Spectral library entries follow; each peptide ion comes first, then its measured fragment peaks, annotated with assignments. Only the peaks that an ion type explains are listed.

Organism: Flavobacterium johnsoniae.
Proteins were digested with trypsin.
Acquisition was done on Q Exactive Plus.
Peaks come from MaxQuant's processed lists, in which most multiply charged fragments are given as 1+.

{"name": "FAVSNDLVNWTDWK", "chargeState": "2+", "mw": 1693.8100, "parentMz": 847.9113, "mz": [120.081,129.102,130.086,147.113,159.091,187.107,191.117,219.112,258.142,318.178,333.191,448.219,549.267,735.339,948.452,1061.541,1176.562,1290.609,1377.639], "abundance": [483,92,84,128,134,96,344,1000,91,129,251,84,243,75,484,137,78,80,728], "annotation": ["Imm-F","y1-H2O","y1-NH3","y1","Imm-W","internal VS","a2","b2","internal AVS","b3","y2","y3","y4","y5","y7","y8","y9","y10","y11"]}
Confidence: confident, 99%

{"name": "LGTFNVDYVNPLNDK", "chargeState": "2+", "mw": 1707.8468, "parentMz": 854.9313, "mz": [120.081,129.102,130.086,147.113,212.103,254.150,262.118,272.158,325.189,376.182,440.216,489.257,516.248,586.320,615.312,700.364,799.427,962.492,1077.521,1176.582,1290.641], "abundance": [158,179,122,281,70,162,113,124,83,174,73,60,103,1000,67,345,79,406,893,233,386], "annotation": ["Imm-F","y1-H2O","y1-NH3","y1","internal NP","b3-H2O","internal FN","b3","internal NPL","y3","internal PLND","y4","b5-NH3","y5","b6-NH3","y6","y7","y8","y9","y10","y11"]}
Confidence: confident, 99%

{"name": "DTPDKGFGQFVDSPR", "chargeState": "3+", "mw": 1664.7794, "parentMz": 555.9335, "mz": [120.081,175.119,189.087,217.081,341.182,359.204,474.230,573.300,619.325,720.366,725.352,1109.527], "abundance": [845,209,471,270,95,348,1000,336,258,362,210,270], "annotation": ["Imm-F","y1","a2","b2","internal PDK","y3","y4","y5","y11(2+)","y6","y13(2+)","y10"]}
Confidence: confident, 99%